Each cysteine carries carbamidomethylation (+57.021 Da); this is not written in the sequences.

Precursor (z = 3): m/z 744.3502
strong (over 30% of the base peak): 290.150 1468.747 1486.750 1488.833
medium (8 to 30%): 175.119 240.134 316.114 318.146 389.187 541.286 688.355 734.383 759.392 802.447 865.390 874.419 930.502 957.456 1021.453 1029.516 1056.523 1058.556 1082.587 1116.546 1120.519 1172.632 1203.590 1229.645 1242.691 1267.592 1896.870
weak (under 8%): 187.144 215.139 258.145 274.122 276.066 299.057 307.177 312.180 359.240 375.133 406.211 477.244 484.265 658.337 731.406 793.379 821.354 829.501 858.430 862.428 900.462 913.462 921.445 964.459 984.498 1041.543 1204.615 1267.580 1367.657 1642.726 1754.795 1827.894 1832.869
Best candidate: [Carbamyl]-KYAALCDVFVM[Oxidation]DAFGTAHR
ID confidence: 50%
Other candidates: K[Carbamyl]YAALCDVFVM[Oxidation]DAFGTAHR, 35%
The peaks do not settle the modification site.
From protein: Phosphoglycerate kinase (pgk, A0A6S5JWX2)
Location: 128-146
Labelled peaks (top candidate): 175.119 -> y1; 312.180 -> y2; 484.265 -> y4; 541.286 -> y5; 688.355 -> y6; 759.392 -> y7; 874.419 -> y8; 1021.453 -> y9; 1120.519 -> y10; 1267.592 -> y11; 821.354 -> y14^2; 1754.795 -> y15; 1896.870 -> y17; 406.211 -> b3; 477.244 -> b4; 865.390 -> b7; 964.459 -> b8; 957.456 -> y9-CH4SO; 1056.523 -> y10-CH4SO; 1203.590 -> y11-CH4SO; 1832.869 -> y17-CH4SO; 318.146 -> b2-NH3; 389.187 -> b3-NH3; 307.177 -> a2; 375.133 -> int(CDV)

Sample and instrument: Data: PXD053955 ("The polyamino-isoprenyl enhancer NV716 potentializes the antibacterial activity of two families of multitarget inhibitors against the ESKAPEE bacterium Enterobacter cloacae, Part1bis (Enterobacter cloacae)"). This sample is of Enterobacter cloacae origin. Proteins were digested with trypsin. These spectra were measured on Q Exactive Plus. Fragment peaks have been charge-reduced to 1+ wherever their charge could be determined.